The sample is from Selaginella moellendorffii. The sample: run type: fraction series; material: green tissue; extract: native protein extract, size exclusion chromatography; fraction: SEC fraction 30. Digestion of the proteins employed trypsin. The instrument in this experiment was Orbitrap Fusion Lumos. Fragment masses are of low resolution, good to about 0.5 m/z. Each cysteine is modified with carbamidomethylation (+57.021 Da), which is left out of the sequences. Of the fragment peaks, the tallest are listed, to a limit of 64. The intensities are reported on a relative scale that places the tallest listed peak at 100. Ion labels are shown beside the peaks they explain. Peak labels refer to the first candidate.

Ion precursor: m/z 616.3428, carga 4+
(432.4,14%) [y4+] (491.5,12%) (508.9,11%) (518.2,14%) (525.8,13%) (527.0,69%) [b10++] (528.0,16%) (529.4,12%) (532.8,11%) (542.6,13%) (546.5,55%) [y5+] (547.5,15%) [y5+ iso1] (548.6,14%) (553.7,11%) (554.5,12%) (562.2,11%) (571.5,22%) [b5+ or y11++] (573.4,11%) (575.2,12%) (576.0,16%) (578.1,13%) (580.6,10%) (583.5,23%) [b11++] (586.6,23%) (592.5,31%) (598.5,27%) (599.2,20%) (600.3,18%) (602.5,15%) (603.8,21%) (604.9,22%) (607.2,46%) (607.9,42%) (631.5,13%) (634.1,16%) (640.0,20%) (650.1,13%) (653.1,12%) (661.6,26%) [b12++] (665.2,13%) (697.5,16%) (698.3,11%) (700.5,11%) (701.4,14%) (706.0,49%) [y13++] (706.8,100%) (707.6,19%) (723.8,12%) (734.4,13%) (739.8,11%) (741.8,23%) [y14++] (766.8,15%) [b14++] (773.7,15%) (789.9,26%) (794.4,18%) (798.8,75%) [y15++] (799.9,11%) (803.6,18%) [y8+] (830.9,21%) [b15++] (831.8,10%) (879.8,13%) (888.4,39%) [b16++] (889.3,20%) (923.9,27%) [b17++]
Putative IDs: {"KIDLTPAQNALRPLQDAANSVAR": "high, 99%"}
PTMs: none
Monoisotopic mass: 2461.3401 Da
Precursor mass error: +0.8 ppm
Explained intensity: 36%
Cleavages seen: 11 of 22
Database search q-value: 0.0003
Protein: Plastid lipid-associated protein/fibrillin conserved domain-containing protein (SELMODRAFT_156313, D8SL39)
Residues: 249-271
Protein's organism: Selaginella moellendorffii